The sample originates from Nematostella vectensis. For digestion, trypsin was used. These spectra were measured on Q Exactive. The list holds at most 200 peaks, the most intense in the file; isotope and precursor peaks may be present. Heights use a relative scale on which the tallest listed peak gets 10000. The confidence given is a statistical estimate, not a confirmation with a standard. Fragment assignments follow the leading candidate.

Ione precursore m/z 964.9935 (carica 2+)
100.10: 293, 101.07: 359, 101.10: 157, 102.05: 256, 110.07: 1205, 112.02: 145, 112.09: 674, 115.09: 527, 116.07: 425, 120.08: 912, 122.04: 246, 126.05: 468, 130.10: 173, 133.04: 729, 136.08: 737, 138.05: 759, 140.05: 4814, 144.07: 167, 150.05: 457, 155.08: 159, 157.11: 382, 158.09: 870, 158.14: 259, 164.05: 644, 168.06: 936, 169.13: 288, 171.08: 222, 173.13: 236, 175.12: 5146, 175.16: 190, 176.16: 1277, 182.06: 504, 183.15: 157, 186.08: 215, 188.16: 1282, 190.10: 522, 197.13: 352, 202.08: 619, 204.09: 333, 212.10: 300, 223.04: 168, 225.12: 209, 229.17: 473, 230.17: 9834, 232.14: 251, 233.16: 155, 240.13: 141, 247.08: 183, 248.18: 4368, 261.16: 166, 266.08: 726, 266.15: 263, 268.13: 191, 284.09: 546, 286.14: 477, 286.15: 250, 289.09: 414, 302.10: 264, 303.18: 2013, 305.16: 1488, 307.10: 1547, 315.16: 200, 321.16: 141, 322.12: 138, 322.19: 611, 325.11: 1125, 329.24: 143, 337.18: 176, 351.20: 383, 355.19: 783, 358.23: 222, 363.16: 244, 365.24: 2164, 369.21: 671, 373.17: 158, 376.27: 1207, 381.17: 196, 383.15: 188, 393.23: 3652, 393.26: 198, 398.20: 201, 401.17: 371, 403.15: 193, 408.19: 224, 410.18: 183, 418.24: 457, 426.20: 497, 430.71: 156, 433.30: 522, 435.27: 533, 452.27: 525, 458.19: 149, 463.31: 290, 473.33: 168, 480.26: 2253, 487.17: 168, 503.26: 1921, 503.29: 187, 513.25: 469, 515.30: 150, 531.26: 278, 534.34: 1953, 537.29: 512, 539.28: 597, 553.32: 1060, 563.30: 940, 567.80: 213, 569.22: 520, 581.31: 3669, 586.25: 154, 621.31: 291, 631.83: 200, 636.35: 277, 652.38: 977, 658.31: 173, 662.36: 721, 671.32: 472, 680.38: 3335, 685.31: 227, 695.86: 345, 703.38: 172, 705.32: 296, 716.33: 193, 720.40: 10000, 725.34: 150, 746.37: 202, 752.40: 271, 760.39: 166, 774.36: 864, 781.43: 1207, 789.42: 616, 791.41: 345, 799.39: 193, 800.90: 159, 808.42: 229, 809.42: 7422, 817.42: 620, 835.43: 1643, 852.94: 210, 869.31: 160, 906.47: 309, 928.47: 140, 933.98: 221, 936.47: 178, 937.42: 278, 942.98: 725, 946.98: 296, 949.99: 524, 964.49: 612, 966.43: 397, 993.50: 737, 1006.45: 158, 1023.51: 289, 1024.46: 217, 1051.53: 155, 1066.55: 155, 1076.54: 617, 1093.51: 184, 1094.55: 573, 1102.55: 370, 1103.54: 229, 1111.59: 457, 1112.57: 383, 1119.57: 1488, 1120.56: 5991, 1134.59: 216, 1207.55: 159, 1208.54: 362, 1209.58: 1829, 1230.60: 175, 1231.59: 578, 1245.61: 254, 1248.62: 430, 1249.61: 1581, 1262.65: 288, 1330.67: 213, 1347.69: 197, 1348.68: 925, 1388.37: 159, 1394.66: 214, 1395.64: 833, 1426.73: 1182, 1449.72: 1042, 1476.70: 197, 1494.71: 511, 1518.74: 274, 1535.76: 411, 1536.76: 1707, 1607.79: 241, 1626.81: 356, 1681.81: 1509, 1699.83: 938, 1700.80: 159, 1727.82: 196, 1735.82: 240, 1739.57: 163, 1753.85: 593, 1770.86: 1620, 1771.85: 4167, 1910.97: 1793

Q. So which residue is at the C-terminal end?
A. R, arginine.

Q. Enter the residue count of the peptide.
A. 15 residues.

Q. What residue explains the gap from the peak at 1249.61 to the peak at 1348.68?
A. The difference is 99.07, which corresponds to valine (V), residue mass 99.07.

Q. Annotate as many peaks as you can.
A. [(102.05, "imm(E)"), (112.09, "imm(R-NH3)"), (120.08, "imm(F)"), (136.08, "imm(Y)"), (157.11, "y1-H2O+"), (158.09, "y1-NH3+"), (175.12, "y1+"), (230.17, "tag ion"), (233.16, "internal-IF-CO"), (261.16, "internal-IF"), (268.13, "internal-PST-H2O"), (284.09, "internal-N[Deamidated]GE-H2O"), (286.14, "internal-PST"), (302.10, "internal-N[Deamidated]GE"), (305.16, "y2-NH3+"), (322.19, "y2+"), (365.24, "a1+"), (393.23, "b1+"), (401.17, "internal-PSTN[Deamidated]"), (403.15, "internal-TN[Deamidated]GE"), (418.24, "y3-NH3+"), (435.27, "y3+"), (452.27, "a2+"), (458.19, "internal-PSTN[Deamidated]G"), (480.26, "b2+"), (503.26, "y9-H2O++"), (534.34, "y4+"), (553.32, "a3+"), (563.30, "b3-H2O+"), (581.31, "b3+"), (652.38, "a4+"), (662.36, "b4-H2O+"), (680.38, "b4+"), (703.38, "y6-NH3+"), (720.40, "y6+"), (781.43, "a5+"), (791.41, "b5-H2O+"), (809.42, "b5+"), (817.42, "y7-H2O+"), (835.43, "y7+"), (906.47, "b6+"), (936.47, "y8+"), (993.50, "b7+"), (1023.51, "y9+"), (1066.55, "a8+"), (1076.54, "b8-H2O+"), (1094.55, "b8+"), (1102.55, "y10-H2O+"), (1103.54, "y10-NH3+"), (1120.56, "y10+"), (1209.58, "b9+"), (1231.59, "y11-H2O+"), (1249.61, "y11+"), (1330.67, "y12-H2O+"), (1348.68, "y12+"), (1395.64, "b11+"), (1449.72, "y13+"), (1476.70, "b12-H2O+"), (1494.71, "b12+"), (1518.74, "y14-H2O+"), (1536.76, "y14+"), (1607.79, "b13+")]

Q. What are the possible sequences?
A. [TMT6plex]-YSTVEPSTN[Deamidated]GEVIFR - confident

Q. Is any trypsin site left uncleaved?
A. Missed sites: 0.

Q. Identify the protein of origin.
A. Laminin subunit beta-1 (NEMVEDRAFT_v1g187372, A7S9X8), residues 180 to 194.